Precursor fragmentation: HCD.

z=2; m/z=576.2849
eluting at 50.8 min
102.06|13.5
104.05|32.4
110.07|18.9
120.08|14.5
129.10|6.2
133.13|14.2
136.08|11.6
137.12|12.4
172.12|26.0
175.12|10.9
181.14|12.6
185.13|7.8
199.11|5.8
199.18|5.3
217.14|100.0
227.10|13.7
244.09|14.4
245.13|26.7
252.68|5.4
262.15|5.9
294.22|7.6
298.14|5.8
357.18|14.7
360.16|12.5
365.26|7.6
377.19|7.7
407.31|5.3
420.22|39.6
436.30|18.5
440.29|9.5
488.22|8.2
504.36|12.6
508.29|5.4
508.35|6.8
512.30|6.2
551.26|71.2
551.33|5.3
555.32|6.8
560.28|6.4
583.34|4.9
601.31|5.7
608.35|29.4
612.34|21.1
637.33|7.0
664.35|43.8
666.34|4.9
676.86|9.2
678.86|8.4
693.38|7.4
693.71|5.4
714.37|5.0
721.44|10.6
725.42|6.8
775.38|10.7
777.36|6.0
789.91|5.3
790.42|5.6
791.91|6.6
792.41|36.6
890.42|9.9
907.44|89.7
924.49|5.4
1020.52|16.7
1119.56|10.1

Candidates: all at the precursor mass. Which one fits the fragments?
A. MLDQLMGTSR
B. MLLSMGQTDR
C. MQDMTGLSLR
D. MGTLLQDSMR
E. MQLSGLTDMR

A, i.e. MLDQLMGTSR.

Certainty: 99%
What each peak is: 104.05 (immonium M); 175.12 (y1); 217.14 (a2); 244.09 (int. DQ); 245.13 (b2); 262.15 (y2); 357.18 (int. LDQ); 360.16 (b3); 420.22 (y4); 488.22 (b4); 551.26 (y5); 601.31 (b5); 664.35 (y6); 775.38 (y7-NH3); 792.41 (y7); 890.42 (b8); 907.44 (y8); 1020.52 (y9)